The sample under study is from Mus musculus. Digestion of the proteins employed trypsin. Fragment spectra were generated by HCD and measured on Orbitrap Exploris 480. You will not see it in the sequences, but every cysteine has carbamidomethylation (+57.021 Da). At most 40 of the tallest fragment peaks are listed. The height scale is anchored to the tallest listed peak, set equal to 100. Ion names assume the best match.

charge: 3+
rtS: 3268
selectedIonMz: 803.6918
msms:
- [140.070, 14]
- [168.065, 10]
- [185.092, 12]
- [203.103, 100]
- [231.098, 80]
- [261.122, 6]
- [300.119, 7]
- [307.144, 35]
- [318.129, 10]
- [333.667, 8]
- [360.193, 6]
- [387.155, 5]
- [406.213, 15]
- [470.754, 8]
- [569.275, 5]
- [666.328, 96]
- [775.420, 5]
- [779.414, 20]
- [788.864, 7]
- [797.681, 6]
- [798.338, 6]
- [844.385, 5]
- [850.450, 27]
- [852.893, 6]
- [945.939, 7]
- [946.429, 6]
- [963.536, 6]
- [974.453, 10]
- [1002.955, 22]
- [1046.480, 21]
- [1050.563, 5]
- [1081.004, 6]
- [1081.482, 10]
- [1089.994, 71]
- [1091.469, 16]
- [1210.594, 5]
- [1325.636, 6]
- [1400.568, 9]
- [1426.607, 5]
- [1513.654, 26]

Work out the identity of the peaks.
* 307.144 = y2 +CK
* 406.213 = y3 +V
* 569.275 = y4 +Y
* 666.328 = y5 +P
* 333.667 = y5^2
* 779.414 = y6 +L
* 850.450 = y7 +A
* 963.536 = y8 +I
* 1050.563 = y9 +S
* 1210.594 = y10 +C
* 1325.636 = y11 +D
* 788.864 = y13^2 +NH
* 852.893 = y14^2 +Q
* 945.939 = y15^2 +W
* 974.453 = y16^2 +G
* 1002.955 = y17^2 +G
* 1046.480 = y18^2 +S
* 1089.994 = y19^2 +S
* 231.098 = b2 +TE
* 318.129 = b3 +S
* 844.385 = y14-NH3^2
* 1081.482 = y19-NH3^2
* 300.119 = b3-H2O
* 387.155 = b4-H2O
* 203.103 = a2
* 797.681 = p-H2O^3
* 261.122 = int(PY)
* 360.193 = int(PYV)

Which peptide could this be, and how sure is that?
TESSGGWQNHDCSIALPYVCK, 0.99

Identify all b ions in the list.
b2 and b3.

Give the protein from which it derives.
C-type mannose receptor 2 (Mrc2, Q64449), residues 339 to 359.

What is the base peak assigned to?
m/z 203.103: a2, the first 2 residues (TE), charge 1+, minus CO.